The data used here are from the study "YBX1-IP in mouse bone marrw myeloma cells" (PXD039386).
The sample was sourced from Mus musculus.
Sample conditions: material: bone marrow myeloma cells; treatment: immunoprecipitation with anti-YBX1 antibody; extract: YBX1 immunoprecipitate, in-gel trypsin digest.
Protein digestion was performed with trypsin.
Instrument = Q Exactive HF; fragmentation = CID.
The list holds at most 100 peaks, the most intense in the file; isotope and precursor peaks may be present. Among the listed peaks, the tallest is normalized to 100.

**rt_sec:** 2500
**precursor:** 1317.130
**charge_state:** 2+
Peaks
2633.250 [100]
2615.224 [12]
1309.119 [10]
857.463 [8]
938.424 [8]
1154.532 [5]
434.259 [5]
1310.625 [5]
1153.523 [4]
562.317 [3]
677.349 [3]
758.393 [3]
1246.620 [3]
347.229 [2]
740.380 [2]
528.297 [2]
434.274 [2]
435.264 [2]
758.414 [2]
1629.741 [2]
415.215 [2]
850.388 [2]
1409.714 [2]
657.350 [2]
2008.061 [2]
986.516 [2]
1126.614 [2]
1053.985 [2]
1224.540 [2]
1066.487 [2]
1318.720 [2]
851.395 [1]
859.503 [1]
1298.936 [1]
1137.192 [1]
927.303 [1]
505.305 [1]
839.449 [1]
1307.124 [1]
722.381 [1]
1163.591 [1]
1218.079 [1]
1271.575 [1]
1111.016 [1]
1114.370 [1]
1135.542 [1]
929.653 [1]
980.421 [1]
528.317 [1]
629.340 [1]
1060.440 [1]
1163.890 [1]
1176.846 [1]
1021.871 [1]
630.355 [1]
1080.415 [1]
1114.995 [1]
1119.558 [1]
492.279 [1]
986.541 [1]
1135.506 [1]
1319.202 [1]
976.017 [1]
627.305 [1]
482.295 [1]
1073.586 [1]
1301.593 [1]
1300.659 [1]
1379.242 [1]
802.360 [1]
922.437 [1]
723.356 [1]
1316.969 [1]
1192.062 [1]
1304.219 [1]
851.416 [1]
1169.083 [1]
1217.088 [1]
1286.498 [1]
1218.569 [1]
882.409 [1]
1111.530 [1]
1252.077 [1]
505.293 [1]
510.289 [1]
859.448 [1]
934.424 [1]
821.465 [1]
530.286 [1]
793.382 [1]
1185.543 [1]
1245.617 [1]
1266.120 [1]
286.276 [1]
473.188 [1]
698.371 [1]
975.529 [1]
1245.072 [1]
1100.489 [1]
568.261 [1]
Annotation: 347.23 y3, 434.26 y4, 505.31 y5, 562.32 y6, 677.35 y7, 938.42 y9, 1066.49 y10, 1153.52 y11, 1224.54 y12, 1629.74 y15, 1217.09 y22^2, 415.22 b4, 528.30 b5, 629.34 b6, 758.39 b7, 857.46 b8, 1246.62 b11, 1409.71 b12, 1135.51 y11-H2O, 510.29 b5-H2O, 740.38 b7-H2O, 839.45 b8-H2O, 986.52 b9-H2O, 2633.25 p, 435.26 y4 13C, 1154.53 y11 13C
Best candidate: SIVDITEVFNQYASQSC[+71.0371]DGASLSK 75%
Neutral mass: 2632.245 Da